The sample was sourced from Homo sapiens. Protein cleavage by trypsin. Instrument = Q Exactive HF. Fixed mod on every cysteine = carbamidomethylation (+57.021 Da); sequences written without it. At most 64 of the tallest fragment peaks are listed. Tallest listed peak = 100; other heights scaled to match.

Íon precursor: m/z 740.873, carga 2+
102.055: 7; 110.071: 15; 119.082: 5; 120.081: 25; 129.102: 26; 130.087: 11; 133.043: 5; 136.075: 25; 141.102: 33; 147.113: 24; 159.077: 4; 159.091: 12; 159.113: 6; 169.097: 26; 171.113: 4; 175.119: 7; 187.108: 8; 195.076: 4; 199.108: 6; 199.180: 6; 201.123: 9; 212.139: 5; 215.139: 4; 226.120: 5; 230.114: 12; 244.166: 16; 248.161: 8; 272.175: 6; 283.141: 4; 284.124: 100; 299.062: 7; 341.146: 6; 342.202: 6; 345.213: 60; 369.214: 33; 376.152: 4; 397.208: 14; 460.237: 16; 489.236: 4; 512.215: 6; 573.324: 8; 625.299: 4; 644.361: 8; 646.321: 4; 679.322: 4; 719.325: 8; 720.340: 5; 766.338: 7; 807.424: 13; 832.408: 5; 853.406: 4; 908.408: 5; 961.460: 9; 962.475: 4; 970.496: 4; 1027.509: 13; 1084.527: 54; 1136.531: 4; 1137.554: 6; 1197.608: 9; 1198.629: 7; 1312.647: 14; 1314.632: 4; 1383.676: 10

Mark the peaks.
b3 (284.124) | y9 (1084.527) | a2 (141.102) | a4 (369.214) | b2 (169.097) | H immonium (110.071) | y11 (1312.647) | b4 (397.208) | y12 (1383.676) | y10 (1197.608) | y6-17 (766.338) | E immonium (102.055) | y1 (175.119) | y5 (646.321)

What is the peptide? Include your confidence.
PADITSLHQDVER
Match probability: 99%

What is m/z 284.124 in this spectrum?
m/z 284.124 is assigned as b3, that is, the first 3 residues (PAD), charge 1+.